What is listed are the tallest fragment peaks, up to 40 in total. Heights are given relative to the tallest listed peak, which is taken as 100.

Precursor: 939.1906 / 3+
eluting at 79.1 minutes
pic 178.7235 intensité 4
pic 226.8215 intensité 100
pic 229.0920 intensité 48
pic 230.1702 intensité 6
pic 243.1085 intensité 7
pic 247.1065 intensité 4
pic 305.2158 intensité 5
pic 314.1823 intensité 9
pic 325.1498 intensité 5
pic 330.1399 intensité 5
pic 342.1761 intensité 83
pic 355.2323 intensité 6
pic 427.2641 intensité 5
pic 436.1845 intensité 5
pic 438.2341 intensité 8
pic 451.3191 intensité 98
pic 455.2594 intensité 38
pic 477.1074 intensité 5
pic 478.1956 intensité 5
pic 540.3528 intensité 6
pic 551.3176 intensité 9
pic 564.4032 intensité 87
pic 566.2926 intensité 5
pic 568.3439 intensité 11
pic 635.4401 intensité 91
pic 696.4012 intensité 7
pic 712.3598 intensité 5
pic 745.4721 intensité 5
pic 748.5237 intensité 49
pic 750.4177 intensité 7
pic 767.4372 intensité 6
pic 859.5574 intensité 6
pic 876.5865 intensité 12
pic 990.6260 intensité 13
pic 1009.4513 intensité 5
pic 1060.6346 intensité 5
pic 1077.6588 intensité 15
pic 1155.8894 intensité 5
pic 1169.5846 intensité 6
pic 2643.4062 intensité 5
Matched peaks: 451.3191 [y1], 635.4401 [y3], 564.4032 [y2], 342.1761 [b3], 748.5237 [y4], 229.0920 [b2], 455.2594 [b4], 1077.6588 [y7], 990.6260 [y6], 876.5865 [y5], 568.3439 [b5], 551.3176 [b5-NH3], 314.1823 [a3], 438.2341 [b4-NH3], 243.1085 [int. NQ], 750.4177 [b7-NH3], 696.4012 [b6], 859.5574 [y5-NH3], 767.4372 [b7], 540.3528 [a5], 355.2323 [int. LLQ], 427.2641 [a4], 305.2158 [whole tag], 330.1399 [int. NQS], 1060.6346 [y7-NH3], 325.1498 [b3-NH3]
Sequences that fit:
1. NNILLQAGTSTLAQANQSNQLALK[+304.2071] [almost certain]
Modifications: a TMTpro tag on K24 | Calculated mass: 2814.5524 Da | Precursor error: -0.9 ppm | Cleavages seen: 13 of 23 | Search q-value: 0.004 | Precursor neutral mass: 2814.550 Da

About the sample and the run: The proteins were cleaved with trypsin. Spectrometer: Orbitrap Fusion Lumos.